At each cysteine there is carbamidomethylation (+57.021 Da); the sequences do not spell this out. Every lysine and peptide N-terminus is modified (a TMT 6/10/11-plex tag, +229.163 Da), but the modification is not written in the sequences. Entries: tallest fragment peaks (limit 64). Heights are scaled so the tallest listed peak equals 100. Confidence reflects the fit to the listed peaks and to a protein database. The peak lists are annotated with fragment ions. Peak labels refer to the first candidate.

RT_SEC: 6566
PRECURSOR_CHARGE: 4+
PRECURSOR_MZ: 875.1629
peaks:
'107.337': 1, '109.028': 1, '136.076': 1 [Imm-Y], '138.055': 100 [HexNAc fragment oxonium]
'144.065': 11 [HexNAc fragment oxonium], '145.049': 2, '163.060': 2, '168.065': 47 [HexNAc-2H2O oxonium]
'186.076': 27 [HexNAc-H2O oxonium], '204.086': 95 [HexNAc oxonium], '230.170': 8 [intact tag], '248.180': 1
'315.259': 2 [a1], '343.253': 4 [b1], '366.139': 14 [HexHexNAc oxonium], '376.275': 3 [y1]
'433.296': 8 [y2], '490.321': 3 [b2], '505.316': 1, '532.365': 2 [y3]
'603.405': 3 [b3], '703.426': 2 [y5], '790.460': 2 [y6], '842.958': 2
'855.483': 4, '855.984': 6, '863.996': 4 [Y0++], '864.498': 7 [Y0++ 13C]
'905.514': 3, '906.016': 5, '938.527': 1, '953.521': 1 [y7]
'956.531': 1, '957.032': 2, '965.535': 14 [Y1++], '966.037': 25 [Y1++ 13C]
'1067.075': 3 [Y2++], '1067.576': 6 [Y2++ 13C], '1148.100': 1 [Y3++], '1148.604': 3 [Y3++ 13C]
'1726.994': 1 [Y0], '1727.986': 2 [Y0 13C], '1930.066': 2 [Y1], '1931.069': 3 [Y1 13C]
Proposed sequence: LFLGNYSGNVGK carrying about 1769 Da of N-glycan of unsettled composition, taking the precursor as the M+2 isotope peak
Conf.: 0.90
Observed mass: 3496.622 Da

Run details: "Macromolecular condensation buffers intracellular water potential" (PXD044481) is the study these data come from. The biological source of the sample is Mus musculus. Experimental condition: material: primary lung fibroblasts; tmt channels: control, hypoosmotic, hyperosmotic, low temperature, high temperature (duplicates) mixed in one run. The protease used was trypsin. Instrument = Q Exactive; fragmentation = HCD.